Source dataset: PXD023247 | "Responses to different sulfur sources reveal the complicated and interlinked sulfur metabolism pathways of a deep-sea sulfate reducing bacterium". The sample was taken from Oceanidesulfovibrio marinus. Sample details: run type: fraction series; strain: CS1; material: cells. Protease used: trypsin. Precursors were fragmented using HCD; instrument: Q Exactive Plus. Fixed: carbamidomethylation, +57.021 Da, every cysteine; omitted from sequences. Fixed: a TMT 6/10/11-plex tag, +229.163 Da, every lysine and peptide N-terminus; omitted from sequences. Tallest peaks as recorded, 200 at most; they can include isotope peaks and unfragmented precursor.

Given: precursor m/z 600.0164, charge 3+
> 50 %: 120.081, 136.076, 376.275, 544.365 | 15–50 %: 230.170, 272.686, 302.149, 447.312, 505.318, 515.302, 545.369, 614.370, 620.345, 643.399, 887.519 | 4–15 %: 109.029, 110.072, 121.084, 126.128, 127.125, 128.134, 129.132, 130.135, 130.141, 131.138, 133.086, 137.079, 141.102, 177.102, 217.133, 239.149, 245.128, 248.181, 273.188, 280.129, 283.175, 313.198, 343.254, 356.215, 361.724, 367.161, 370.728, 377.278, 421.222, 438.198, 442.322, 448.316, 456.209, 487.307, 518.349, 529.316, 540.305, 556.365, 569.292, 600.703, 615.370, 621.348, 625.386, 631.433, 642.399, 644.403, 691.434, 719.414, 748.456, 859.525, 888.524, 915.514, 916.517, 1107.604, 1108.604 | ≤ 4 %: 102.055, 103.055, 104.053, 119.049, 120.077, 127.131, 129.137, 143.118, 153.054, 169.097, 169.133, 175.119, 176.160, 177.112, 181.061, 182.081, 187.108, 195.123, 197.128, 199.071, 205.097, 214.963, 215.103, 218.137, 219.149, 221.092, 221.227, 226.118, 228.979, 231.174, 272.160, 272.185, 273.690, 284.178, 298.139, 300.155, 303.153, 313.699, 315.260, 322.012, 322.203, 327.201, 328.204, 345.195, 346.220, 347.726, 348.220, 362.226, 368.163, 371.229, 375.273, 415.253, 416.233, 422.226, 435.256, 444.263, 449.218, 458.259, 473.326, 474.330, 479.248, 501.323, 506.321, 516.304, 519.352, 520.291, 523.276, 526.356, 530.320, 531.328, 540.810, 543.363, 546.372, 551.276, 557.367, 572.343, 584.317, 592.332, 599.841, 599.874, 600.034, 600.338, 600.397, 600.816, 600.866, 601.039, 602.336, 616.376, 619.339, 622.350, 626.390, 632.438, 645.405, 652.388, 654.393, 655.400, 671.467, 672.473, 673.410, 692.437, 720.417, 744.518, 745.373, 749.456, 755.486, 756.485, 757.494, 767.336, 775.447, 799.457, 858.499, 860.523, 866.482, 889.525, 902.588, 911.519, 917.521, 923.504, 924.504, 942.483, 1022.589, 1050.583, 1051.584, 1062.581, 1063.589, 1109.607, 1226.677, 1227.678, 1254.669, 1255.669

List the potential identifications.
LVNSPFYGFPAK [almost certain, 99%]

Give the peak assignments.
376.275 y1 +K
447.312 y2 +A
544.365 y3 +P
272.686 y3^2+
691.434 y4 +F
346.220 y4^2+
748.456 y5 +G
911.519 y6 +Y
343.254 b1 +L
442.322 b2 +V
556.365 b3 +N
643.399 b4 +S
887.519 b6 +PF
1050.583 b7 +Y
1107.604 b8 +G
1254.669 b9 +F
526.356 y3-H2O
625.386 b4-H2O
315.260 a1
859.525 a6
1022.589 a7
1226.677 a9
141.102 int(PA-CO)
169.097 int(PA)
177.102 int(GF-CO)
205.097 int(GF)
217.133 int(PF-CO)
221.092 int(YG)
245.128 int(PF)
302.149 int(GFP)
368.163 int(FYG)
120.081 imm(F)
136.076 imm(Y)
230.170 intact tag
126.128 reporter
127.125 reporter
127.131 reporter
128.134 reporter
129.132 reporter
129.137 reporter
130.135 reporter
130.141 reporter
131.138 reporter
121.084 imm(F) isotope
137.079 imm(Y) isotope
218.137 int(PF-CO) isotope
231.174 intact tag isotope
273.188 y3^2+ isotope
273.690 y3^2+ 2nd isotope
303.153 int(GFP) isotope
377.278 y1 isotope
448.316 y2 isotope
545.369 y3 isotope
546.372 y3 2nd isotope
557.367 b3 isotope
626.390 b4-H2O isotope
644.403 b4 isotope
645.405 b4 2nd isotope
692.437 y4 isotope
749.456 y5 isotope
860.523 a6 isotope
888.524 b6 isotope
889.525 b6 2nd isotope
1051.584 b7 isotope
1108.604 b8 isotope
1109.607 b8 2nd isotope
1227.678 a9 isotope
1255.669 b9 isotope

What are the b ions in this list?
b1, b2, b3, b4, b6, b7, b8 and b9.

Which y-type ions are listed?
y1, y2, y3, y4, y5 and y6.

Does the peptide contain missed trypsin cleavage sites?
Missed sites: 0.